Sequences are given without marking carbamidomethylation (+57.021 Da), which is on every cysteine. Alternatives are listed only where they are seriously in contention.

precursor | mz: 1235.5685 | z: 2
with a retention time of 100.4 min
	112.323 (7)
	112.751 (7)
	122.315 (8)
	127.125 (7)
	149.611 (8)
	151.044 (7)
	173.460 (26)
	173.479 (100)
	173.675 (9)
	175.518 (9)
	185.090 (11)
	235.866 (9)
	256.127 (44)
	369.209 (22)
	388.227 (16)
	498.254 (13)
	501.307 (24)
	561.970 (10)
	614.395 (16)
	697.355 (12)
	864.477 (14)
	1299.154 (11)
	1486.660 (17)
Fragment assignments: 388.227 = y3, 501.307 = y4, 614.395 = y5, 864.477 = y7, 1486.660 = y12, 185.090 = b2, 256.127 = b3, 369.209 = b4, 498.254 = b5
Proposed sequence: (+42.01)-AAALEEDEIDNDDYYSLLNVR
Confidence: 90%
Also possible: none
Precursor error: +1.7 ppm
Bonds covered: 9 of 20
Order taken from the database: A1-A2, E6-I9, D10-Y14, Y15-S16, N19-R21

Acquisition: Sample: Labeo rohita. Sample details: material: intestine tissue; treatment: vehicle (PBS injection); time: 48 hours post infection. The enzyme used for digestion was trypsin. For these measurements the instrument was Orbitrap Fusion and fragmentation was done by HCD.